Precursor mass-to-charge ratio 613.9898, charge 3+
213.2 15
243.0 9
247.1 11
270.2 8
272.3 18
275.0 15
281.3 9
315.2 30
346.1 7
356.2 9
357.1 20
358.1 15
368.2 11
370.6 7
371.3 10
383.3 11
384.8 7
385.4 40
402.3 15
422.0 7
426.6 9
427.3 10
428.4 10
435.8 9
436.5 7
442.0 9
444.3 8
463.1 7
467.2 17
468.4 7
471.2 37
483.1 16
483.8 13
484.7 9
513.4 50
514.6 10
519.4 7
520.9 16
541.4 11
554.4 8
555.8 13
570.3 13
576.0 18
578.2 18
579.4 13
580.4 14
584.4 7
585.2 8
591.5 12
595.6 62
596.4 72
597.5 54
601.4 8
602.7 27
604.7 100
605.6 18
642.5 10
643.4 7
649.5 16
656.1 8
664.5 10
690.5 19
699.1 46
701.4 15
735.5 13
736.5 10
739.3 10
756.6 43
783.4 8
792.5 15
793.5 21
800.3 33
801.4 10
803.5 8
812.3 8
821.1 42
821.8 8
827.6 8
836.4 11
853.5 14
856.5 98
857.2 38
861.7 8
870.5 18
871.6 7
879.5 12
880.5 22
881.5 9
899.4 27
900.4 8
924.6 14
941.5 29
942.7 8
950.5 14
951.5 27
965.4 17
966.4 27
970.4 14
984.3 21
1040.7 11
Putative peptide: KAEDQEVVANNEPIKR [near certain, 99%]
Modified residues: none | Molecular formula: C77H130N24O28 | Calculated monoisotopic mass: 1838.9486 Da | Error: -0.6 ppm | Explained intensity: 31% | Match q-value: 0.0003
Fragment ions:
- y15^2+, 856.5
- y4, 513.4
- y12^2+, 699.1
- y13^2+, 756.6
- y14^2+, 821.1
- y8^2+, 471.2
- b7, 800.3
- y8, 941.5
- b8, 899.4
- y7, 870.5
- y9^2+, 520.9
- b6, 701.4
- b9, 970.4
- y10^2+, 570.3
- y9, 1040.7
- y4 13C, 514.6
- b12^2+, 664.5
- b7 13C, 801.4
- y5, 642.5
- b7-17, 783.4
- b8 13C, 900.4
- b4, 444.3
- y7 13C, 871.6

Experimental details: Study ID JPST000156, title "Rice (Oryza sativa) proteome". Organism(s): Oryza sativa. Recorded for this sample: material: undifferentiated cultured cells; extract: tryptic digest. Cleaved with trypsin. Which instrument? LTQ Orbitrap. Low-resolution MS/MS; allow 0.5 m/z on fragment masses.